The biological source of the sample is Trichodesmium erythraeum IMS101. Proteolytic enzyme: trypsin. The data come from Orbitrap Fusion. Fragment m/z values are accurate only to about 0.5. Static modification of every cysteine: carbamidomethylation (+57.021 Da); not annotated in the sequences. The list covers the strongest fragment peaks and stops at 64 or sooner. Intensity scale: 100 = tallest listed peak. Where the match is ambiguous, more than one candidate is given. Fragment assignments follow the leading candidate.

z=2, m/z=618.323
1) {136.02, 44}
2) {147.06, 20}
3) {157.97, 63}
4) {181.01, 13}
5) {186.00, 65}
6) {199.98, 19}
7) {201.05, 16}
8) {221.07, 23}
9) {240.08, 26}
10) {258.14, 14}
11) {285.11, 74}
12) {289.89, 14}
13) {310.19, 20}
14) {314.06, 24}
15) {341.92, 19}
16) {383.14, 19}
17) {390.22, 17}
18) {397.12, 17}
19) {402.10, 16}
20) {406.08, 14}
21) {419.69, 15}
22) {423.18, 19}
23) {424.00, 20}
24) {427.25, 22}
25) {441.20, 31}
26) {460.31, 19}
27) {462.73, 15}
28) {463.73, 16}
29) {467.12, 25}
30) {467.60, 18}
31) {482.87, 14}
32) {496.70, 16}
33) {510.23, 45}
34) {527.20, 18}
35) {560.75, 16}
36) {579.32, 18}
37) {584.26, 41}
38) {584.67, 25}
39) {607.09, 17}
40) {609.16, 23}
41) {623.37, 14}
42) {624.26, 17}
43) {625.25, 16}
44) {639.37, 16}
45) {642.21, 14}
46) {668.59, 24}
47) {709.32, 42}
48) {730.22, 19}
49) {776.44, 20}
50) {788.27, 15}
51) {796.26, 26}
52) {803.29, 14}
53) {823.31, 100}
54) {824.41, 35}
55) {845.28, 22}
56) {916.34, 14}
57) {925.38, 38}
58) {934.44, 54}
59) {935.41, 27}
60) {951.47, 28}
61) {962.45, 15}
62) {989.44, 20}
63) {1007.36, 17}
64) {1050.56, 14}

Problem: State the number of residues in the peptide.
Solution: 11 amino acid residues.

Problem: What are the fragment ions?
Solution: 147.06 (y1), 310.19 (y2), 423.18 (y3), 510.23 (y4), 709.32 (y6), 823.31 (y7), 951.47 (y8), 1050.56 (y9), 186.00 (b2), 285.11 (b3), 527.20 (b5), 934.44 (y8-NH3), 796.26 (b8-NH3), 157.97 (a2), 609.16 (precursor-H2O 2+), 136.02 (imm Y), 824.41 (y7 isotope), 935.41 (y8-NH3 isotope)

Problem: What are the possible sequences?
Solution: NAVQNAQSIYK (99%)

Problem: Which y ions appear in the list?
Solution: y1, y2, y3, y4, y6, y7, y8 and y9.

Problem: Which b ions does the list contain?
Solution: b2, b3 and b5.

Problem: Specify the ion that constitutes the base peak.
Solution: The ion y7 accounts for m/z 823.31: the last 7 residues (NAQSIYK), charge 1+.